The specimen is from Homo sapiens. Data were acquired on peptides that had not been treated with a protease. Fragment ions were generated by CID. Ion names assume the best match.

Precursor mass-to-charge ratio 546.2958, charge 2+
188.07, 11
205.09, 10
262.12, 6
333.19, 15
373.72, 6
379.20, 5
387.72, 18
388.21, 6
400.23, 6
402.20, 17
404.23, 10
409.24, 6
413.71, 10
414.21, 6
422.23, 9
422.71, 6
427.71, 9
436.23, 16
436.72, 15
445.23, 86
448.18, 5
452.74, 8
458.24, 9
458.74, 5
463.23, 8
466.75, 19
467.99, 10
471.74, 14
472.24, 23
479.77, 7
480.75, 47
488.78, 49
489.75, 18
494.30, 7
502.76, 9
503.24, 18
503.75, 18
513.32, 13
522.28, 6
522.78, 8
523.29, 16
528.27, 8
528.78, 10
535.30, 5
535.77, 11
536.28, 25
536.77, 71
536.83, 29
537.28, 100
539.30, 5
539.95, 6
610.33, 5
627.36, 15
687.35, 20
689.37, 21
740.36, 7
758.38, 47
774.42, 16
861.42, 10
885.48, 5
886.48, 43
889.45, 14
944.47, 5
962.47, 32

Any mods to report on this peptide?
No modifications to list.

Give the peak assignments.
488.78 -> y8++; 400.23 -> b3 +DRK; 513.32 -> b4 +I; 627.36 -> b5 +N; 774.42 -> b6 +F; 387.72 -> b6++; 889.45 -> b7 +D; 445.23 -> b7++; 480.75 -> b8++ +A; 610.33 -> b5-NH3; 379.20 -> b6-NH3++; 436.23 -> b7-H2O++; 436.72 -> b7-NH3++; 471.74 -> b8-H2O++; 472.24 -> b8-NH3++; 448.18 -> internal NFDA

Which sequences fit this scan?
  DRKINFDAL, 99%
Likely co-fragmented peptide: KTGDWVAKW (2+, m/z 545.79): 333.19 -> y2; 402.20 -> b4; 404.23 -> y3; 687.35 -> b6; 689.37 -> y5; 758.38 -> b7; 861.42 -> y7; 962.47 -> y8